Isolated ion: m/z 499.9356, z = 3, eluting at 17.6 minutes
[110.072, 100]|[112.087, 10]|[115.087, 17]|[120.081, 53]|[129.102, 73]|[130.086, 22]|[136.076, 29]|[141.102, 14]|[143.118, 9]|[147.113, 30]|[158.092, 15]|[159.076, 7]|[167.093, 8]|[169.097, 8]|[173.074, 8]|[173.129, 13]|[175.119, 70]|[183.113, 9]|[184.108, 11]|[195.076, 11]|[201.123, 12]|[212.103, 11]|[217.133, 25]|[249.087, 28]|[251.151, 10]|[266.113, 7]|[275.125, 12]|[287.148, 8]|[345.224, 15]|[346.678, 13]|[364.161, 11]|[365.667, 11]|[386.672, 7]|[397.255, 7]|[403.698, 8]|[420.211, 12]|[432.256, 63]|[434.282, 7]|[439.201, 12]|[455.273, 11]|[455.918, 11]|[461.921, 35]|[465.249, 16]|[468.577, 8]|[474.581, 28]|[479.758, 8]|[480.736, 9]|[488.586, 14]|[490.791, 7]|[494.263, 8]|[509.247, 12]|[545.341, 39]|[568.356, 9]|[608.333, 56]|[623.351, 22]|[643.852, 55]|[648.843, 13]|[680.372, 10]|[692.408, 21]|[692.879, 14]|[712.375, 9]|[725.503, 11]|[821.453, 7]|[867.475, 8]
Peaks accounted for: 110.072 -> H immonium; 175.119 -> y1; 432.256 -> y4; 608.333 -> y10²⁺; 643.852 -> y11²⁺; 120.081 -> F immonium; 545.341 -> y5; 461.921 -> y12³⁺; 692.408 -> y6; 345.224 -> y3; 158.092 -> y1-NH3; 141.102 -> int. PA-CO; 173.129 -> int. LS-CO; 201.123 -> int. LS; 184.108 -> a2; 212.103 -> b2; 195.076 -> b2-NH3; 112.087 -> R-NH3 immonium; 183.113 -> int. LS-H2O; 169.097 -> int. PA; 403.698 -> b7²⁺; 479.758 -> y8²⁺; 494.263 -> p-NH3³⁺; 821.453 -> y7; 266.113 -> b3-NH3
Ranking:
1. NPATRHEFLSGIR (99%)
Modified residues: none; Formula: C65H104N22O19; Theoretical neutral mass: 1496.7848 Da; Explained intensity: 53%; Protein: GTP cyclohydrolase 1 (folE, B6EGN8); Residues: 205-217; Organism: Aliivibrio salmonicida; Observed mass: 1496.785 Da

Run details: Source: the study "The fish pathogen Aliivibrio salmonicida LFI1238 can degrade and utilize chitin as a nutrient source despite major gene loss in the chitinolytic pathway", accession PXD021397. Organism(s): Aliivibrio salmonicida LFI1238. Recorded for this sample: strain: LFI1238; medium: minimal medium with 1% beta-chitin as sole carbon source; time: mid-exponential phase. For digestion, trypsin was used. Acquisition details: instrument Q Exactive, fragmentation HCD.